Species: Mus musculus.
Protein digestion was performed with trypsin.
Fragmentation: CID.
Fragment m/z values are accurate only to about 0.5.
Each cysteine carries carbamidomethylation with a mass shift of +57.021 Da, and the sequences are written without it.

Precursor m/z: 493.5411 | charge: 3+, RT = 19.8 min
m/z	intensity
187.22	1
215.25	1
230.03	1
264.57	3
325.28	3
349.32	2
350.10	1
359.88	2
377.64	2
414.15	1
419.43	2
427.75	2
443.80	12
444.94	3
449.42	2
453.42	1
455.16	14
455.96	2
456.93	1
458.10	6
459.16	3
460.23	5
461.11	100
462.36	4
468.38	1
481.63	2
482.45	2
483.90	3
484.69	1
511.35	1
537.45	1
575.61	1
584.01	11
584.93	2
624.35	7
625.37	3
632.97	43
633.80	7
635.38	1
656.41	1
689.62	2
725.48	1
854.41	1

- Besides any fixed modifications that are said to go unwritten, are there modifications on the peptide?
  Yes, namely phosphorylation on S8.

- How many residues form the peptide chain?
  It contains 12 residues.

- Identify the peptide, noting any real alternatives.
  TINHQMES[Phospho]PGER
Chance of being right: 99%

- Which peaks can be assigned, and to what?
  632.97 y10^2 | 689.62 y11^2 | 427.75 b7^2 | 584.01 y10-98^2 | 462.36 b8-98^2 | 461.11 parent-98^3

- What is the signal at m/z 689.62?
  At m/z 689.62: y11^2, corresponding to the last 11 residues (INHQMESPGER), charge 2+.